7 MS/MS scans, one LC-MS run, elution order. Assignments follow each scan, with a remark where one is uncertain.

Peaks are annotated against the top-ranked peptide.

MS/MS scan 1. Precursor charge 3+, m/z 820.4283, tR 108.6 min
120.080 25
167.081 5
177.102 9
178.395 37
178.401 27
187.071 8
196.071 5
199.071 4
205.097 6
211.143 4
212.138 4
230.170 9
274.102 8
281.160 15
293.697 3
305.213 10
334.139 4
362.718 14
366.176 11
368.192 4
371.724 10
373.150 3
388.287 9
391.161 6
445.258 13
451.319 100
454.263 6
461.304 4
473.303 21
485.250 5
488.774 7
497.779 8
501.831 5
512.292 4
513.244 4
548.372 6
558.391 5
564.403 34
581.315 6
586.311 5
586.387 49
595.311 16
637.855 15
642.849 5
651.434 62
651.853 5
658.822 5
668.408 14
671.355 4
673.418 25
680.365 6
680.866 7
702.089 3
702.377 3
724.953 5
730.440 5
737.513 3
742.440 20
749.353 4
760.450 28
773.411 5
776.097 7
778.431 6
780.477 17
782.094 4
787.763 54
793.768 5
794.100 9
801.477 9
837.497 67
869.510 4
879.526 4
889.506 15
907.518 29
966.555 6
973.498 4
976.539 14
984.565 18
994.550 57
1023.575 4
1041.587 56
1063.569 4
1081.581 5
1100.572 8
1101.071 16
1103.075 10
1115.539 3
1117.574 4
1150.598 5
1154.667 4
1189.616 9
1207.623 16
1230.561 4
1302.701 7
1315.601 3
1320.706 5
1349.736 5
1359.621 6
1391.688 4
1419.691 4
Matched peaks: immonium F (120.080), internal GF-CO (177.102), internal GE (187.071), internal GF (205.097), internal GES (274.102), cleaved tag (305.213), internal FGE (334.139), internal GFGE (391.161), y1 (451.319), b2 (473.303), y7-H2O²⁺ (512.292), a3 (558.391), y2 (564.403), b3 (586.387), y3 (651.434), b4 (673.418), b5-H2O (742.440), b5 (760.450), y4 (780.477), precursor-H3PO4³⁺ (787.763), y5 (837.497), a6 (879.526), b6-H2O (889.506), b6 (907.518), y6-H2O (966.555), b7-H2O (976.539), y6 (984.565), b7 (994.550), y7-H2O (1023.575), y7 (1041.587), b8-H2O (1063.569), b8 (1081.581), b9-H3PO4 (1150.598), y8 (1154.667), b10-H3PO4 (1207.623), b9-H2O (1230.561), b11-H3PO4 (1320.706)
Match: [TMTpro]-PAISSFSSS[Phospho]GIGFGESLK[TMTpro]
Assignment confidence: 95%
Modifications: a TMTpro tag on the N-terminus, phosphorylation on S9 and a TMTpro tag on K18
Chemical formula: C95[13C]14H174N21[15N]4O36P
Bonds covered: 15 of 17
Source protein: Nuclear pore complex protein Nup153 (NUP153, P49790)

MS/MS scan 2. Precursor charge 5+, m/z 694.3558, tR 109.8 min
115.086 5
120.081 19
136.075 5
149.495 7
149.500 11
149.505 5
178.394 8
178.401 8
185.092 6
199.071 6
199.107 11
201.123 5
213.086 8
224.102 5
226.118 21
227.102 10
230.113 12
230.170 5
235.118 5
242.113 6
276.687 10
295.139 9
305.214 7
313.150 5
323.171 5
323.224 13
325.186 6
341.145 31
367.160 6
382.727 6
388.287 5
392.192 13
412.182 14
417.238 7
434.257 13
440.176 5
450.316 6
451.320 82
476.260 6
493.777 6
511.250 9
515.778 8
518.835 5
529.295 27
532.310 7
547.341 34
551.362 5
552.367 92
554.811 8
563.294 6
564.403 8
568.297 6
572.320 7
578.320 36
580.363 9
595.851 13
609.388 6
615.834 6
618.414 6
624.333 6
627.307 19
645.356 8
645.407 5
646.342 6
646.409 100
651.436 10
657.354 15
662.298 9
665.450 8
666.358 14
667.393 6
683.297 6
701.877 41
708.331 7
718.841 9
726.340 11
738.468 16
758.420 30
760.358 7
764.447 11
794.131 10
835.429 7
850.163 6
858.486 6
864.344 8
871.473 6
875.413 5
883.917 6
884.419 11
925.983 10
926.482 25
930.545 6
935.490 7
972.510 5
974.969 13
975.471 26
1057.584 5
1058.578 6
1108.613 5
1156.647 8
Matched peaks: immonium F (120.081), internal PGS-H2O (224.102), internal PGS (242.113), y2²⁺ (276.687), cleaved tag (305.214), internal PDQ (341.145), internal PDQA (412.182), b1 (434.257), y1 (451.320), internal PDQAV (511.250), b2 (547.341), y2 (552.367), y8²⁺ (554.811), a3 (618.414), internal PDQAVI (624.333), y10-H3PO4²⁺ (646.342), b3 (646.409), y3 (651.436), y4 (738.468), b5 (858.486), b7 (1057.584), y8 (1108.613), b8 (1156.647)
Match: [TMTpro]-ELVPDQAVISDSTFSLANS[Phospho]PGSESVTK[TMTpro] with an M+1 precursor
Assignment confidence: 65%
Next best: [TMTpro]-ELVPDQAVIS[Phospho]DSTFSLANSPGSESVTK[TMTpro] with an M+1 precursor (10%); [TMTpro]-ELVPDQAVISDS[Phospho]TFSLANSPGSESVTK[TMTpro] with an M+1 precursor (5%); [TMTpro]-ELVPDQAVISDSTFS[Phospho]LANSPGSESVTK[TMTpro] with an M+1 precursor (5%); none of these (15%)
Too few site-determining ions to place the modification firmly.
Source protein: A-kinase anchor protein 13 (AKAP13, Q12802)

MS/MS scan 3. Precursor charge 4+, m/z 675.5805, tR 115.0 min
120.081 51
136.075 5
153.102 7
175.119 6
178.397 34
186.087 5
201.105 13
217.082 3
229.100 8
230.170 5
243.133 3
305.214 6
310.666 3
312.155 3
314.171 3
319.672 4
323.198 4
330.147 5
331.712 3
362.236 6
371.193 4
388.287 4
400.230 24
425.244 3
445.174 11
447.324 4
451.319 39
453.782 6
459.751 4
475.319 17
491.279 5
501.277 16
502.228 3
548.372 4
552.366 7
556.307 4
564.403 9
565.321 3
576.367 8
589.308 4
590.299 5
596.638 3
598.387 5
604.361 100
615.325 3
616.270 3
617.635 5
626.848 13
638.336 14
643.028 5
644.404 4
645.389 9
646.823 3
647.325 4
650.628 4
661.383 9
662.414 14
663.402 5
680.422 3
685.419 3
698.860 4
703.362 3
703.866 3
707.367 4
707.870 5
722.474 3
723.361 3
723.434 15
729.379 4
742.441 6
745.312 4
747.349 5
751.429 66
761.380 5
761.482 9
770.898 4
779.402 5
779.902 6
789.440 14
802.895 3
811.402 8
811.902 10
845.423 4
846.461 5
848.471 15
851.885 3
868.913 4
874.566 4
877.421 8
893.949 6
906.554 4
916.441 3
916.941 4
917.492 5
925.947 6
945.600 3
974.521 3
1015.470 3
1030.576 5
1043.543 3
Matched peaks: immonium F (120.081), y1 (175.119), internal PM-CO (201.105), internal TD (217.082), internal PM (229.100), internal LE (243.133), cleaved tag (305.214), y5-H2O²⁺ (310.666), y5²⁺ (319.672), internal PMT (330.147), b1 (362.236), y3 (400.230), internal PMTD (445.174), a2 (447.324), b2 (475.319), y4 (501.277), a3 (576.367), y10-H3PO4²⁺ (589.308), b3 (604.361), y5 (638.336), y11-H3PO4²⁺ (646.823), y11-H3PO4²⁺+i (647.325), y12-H3PO4²⁺ (703.362), y12-H3PO4²⁺+i (703.866), a4 (723.434), b4 (751.429), y14-H3PO4²⁺ (811.402), y14-H3PO4²⁺+i (811.902), y14-NH3²⁺ (851.885), y8-H3PO4 (917.492), y8 (1015.470), y9-H3PO4 (1030.576)
Match: [TMTpro]-GLEFPMTDLDM[Oxidation]LS[Phospho]PIHTPQR with an M+1 precursor
Assignment confidence: 95%
Modifications: a TMTpro tag on the N-terminus, oxidation on M11 and phosphorylation on S13
Chemical formula: C109[13C]7H186N27[15N]2O38PS2
Bonds covered: 9 of 19
Source protein: Target of Myb1 membrane trafficking protein (TOM1, O60784)

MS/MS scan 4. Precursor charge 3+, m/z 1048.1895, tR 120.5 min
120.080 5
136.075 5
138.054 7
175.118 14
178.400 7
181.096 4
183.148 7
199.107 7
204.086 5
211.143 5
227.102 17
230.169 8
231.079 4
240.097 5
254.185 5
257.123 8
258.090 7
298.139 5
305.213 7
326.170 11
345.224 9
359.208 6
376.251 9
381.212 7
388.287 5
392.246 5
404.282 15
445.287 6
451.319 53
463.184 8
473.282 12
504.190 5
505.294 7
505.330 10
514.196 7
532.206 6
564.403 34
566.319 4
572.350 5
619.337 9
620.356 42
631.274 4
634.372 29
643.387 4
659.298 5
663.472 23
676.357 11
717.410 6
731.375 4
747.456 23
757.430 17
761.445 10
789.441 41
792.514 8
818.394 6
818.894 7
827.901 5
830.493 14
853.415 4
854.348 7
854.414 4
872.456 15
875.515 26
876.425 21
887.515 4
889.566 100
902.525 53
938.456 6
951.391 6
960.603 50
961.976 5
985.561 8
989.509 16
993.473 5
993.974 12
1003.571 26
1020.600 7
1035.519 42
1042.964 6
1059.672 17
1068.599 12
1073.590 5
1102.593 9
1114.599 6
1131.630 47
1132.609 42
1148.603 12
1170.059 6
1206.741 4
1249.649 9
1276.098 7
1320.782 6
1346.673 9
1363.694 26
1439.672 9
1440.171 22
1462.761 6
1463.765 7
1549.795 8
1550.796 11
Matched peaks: immonium F (120.080), immonium Y (136.075), internal APE (298.139), cleaved tag (305.213), internal PEV (326.170), b1 (376.251), y5²⁺ (445.287), y1 (451.319), b2 (505.294), y2 (564.403), b3 (619.337), y3 (663.472), b4 (676.357), a5 (761.445), b5 (789.441), y4 (792.514), y5 (889.566), b6 (902.525), y6 (960.603), b7-CH4SO (985.561), y7 (1059.672), y8 (1206.741), y9 (1320.782)
Match: [TMTpro]-AENGLLM[Oxidation]T[Phospho]PC[Carbamidomethyl]YTANFVAPEVLK[TMTpro]
Assignment confidence: 85%
Next best: none of these (15%)
Modifications: a TMTpro tag on the N-terminus, oxidation on M7, phosphorylation on T8, carbamidomethylation on C10 and a TMTpro tag on K22
Chemical formula: C125[13C]14H223N28[15N]4O43PS2
Bonds covered: 15 of 21

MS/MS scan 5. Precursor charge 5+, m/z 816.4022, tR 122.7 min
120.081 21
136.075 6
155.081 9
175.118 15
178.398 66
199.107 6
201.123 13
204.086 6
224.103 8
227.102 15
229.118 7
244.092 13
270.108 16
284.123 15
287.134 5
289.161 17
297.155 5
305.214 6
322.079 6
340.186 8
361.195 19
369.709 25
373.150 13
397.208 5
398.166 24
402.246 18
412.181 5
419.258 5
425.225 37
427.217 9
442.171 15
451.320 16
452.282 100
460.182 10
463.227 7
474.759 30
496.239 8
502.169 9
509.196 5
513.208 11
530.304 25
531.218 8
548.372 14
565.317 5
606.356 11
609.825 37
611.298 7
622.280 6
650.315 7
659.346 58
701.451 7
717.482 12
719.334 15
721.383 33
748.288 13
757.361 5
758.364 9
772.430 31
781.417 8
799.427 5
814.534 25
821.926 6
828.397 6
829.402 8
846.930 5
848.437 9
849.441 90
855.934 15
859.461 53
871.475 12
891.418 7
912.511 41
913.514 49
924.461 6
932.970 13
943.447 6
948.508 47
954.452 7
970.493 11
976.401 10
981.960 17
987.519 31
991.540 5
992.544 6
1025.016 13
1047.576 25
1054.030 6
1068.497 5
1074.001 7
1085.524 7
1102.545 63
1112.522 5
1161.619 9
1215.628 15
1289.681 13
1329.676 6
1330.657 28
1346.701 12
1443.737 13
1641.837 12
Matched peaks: immonium F (120.081), internal PG (155.081), y1 (175.118), internal PT (199.107), internal LS (201.123), internal PE (227.102), internal LD (229.118), internal DQ (244.092), internal PGD (270.108), internal GPE (284.123), y2 (289.161), cleaved tag (305.214), internal PGS[Phospho] (322.079), internal PEL (340.186), internal GPEL (397.208), internal PGDQ (398.166), y3 (402.246), internal PELS (427.217), b1 (452.282), y4 (530.304), b3 (606.356), y5 (659.346), b4 (721.383), y6 (772.430), b5 (849.441), y15-H3PO4²⁺ (855.934), y7 (859.461), y17-H3PO4²⁺ (932.970), b6 (948.508), y8-NH3 (970.493), y17²⁺ (981.960), y8 (987.519), y19-H3PO4²⁺ (1025.016), b7 (1047.576), y19²⁺ (1074.001), y9-NH3 (1085.524), y9 (1102.545), b8 (1161.619), y10 (1215.628), b10 (1289.681), b11-NH3 (1329.676), y11 (1330.657), b11 (1346.701), y14 (1641.837)
Match: [TMTpro]-FPGDQVVNGAGPELSTGPSPGS[Phospho]PTLDIDQSIEQLNR with an M+1 precursor
Assignment confidence: 95%
Modifications: a TMTpro tag on the N-terminus and phosphorylation on S22
Chemical formula: C166[13C]7H276N45[15N]2O64P
Bonds covered: 23 of 35
Source protein: Tensin-3 (TNS3, Q68CZ2)

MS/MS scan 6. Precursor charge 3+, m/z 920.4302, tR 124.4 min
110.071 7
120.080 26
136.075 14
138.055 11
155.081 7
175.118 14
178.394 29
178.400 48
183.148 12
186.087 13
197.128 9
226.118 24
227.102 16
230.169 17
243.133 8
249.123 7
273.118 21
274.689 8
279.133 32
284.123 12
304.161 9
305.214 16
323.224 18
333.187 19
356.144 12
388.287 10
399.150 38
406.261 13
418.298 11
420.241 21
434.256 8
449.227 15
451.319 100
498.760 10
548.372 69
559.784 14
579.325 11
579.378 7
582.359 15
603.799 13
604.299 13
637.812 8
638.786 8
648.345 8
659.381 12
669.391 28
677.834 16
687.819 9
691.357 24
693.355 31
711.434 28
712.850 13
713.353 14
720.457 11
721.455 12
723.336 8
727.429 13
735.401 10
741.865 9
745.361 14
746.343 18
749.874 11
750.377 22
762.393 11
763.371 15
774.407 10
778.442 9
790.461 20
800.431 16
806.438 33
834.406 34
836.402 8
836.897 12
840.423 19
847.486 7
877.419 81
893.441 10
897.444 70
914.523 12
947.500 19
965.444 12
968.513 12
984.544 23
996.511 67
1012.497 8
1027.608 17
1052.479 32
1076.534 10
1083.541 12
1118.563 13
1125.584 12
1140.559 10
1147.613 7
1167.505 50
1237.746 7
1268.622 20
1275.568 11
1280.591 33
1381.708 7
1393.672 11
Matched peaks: immonium F (120.080), y1 (175.118), internal SGQ (273.118), cleaved tag (305.214), y3 (333.187), b1 (418.298), y5 (579.325), y6-H2O (648.345), b3 (693.355), y7-H2O (763.371), y8-H2O (834.406), b4 (840.423), b5 (897.444), y9-H2O (965.444), a6 (968.513), b6 (996.511), y10-H3PO4 (1052.479), b7 (1083.541), b8 (1140.559), y11-H3PO4 (1167.505), b9 (1268.622), y12-H3PO4 (1280.591), b10 (1381.708), y13-H3PO4 (1393.672)
Match: [TMTpro]-LC[Carbamidomethyl]DFGVSGQLIDS[Phospho]MAN[Deamidated]SFVGTR
Assignment confidence: 90%
Modifications: a TMTpro tag on the N-terminus, carbamidomethylation on C2, phosphorylation on S13 and deamidation on N16
Chemical formula: C109[13C]7H185N28[15N]2O41PS2
Bonds covered: 12 of 21

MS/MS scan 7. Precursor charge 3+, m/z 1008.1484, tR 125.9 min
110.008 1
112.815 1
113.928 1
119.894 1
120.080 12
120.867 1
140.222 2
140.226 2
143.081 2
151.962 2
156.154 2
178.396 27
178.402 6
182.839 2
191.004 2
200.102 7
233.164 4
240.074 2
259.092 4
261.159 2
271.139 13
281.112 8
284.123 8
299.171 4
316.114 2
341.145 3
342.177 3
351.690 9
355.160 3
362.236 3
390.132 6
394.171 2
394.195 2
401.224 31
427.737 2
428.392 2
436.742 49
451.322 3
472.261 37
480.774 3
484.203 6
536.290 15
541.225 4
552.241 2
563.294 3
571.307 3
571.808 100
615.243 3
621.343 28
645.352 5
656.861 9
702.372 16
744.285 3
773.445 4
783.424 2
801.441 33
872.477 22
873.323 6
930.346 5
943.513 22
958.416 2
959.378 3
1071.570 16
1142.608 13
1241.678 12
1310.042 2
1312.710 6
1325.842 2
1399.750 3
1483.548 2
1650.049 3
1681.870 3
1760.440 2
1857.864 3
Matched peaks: immonium F (120.080), internal AAQ (271.139), y2 (281.112), internal GPE (284.123), internal QAV (299.171), internal DAE (316.114), internal GPEG (341.145), internal AAQA (342.177), internal PADA (355.160), b1 (362.236), internal EME (390.132), y3 (394.195), internal PADAE (484.203), internal PADAEM (615.243), b4 (645.352), b5 (702.372), a6 (773.445), b6-H2O (783.424), b6 (801.441), b7 (872.477), b8 (943.513), b9 (1071.570), b10 (1142.608), b11 (1241.678), b12 (1312.710), b13 (1399.750), b17-H2O (1681.870)
Match: [TMTpro]-GGPEGVAAQAVASAASAGPADAEMEEIFD
Assignment confidence: 90%
Modifications: a TMTpro tag on the N-terminus
Chemical formula: C122[13C]7H201N31[15N]2O48S
Bonds covered: 13 of 28
Source protein: SWI/SNF-related matrix-associated actin-dependent regulator of chromatin subfamily A member 5 (SMARCA5, O60264)
Specificity: one end was not made by the enzyme

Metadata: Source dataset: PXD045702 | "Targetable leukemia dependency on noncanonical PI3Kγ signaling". Material from Homo sapiens was analysed. Urea lysis, reduction/alkylation, LysC/trypsin digestion, TMTpro-18plex labelling, Fe-NTA phosphopeptide enrichment (mini-phos), StageTip desalting; nanoLC on Accucore C18 column, Orbitrap Fusion Lumos with FAIMSpro, high-resolution MS2. Conditions of this sample: extract: phosphopeptide enrichment (Fe-NTA). Digestion of the proteins employed trypsin. The peptide ions were fragmented by HCD; the mass spectrometer was Orbitrap Fusion Lumos.